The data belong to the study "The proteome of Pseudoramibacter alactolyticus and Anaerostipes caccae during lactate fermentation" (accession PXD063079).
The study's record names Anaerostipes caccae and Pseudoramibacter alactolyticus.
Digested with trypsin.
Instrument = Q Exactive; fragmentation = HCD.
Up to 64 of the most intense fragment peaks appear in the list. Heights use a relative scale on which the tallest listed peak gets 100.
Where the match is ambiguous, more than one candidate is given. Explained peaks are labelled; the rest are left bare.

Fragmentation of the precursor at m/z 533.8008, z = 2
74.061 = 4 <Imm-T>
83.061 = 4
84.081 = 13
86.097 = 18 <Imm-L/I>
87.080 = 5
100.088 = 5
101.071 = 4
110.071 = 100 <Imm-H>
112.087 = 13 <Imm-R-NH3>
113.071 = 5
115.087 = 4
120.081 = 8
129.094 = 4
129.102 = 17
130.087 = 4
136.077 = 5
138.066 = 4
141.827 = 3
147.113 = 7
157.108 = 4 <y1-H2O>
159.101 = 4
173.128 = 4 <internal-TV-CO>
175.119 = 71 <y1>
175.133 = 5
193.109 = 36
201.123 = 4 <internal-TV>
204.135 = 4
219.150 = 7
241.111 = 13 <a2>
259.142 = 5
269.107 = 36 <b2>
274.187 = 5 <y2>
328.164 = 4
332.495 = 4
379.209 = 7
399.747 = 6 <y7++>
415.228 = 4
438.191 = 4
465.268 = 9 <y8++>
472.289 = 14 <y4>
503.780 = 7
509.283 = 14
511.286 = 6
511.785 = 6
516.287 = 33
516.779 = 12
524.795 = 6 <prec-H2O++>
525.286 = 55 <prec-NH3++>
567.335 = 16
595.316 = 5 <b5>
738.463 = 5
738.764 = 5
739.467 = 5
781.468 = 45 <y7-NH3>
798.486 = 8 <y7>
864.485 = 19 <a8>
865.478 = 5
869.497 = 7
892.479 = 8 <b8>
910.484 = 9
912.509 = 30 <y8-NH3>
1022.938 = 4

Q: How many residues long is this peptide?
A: 9 residues in total.

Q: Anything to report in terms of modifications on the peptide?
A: No modifications to list.

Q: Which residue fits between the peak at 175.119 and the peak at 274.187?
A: The difference is 99.068, which corresponds to valine (V), residue mass 99.068.

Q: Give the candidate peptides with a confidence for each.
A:
- HMGIRPTVR	0.95

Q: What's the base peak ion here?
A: The peak at m/z 110.071 is the ion Imm-H, which here means the immonium ion of histidine.

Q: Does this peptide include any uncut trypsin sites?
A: Zero missed sites.

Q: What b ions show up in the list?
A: b2, b5 and b8.

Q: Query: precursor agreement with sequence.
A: The m/z calculates to 533.8006, so the error is +0.4 ppm.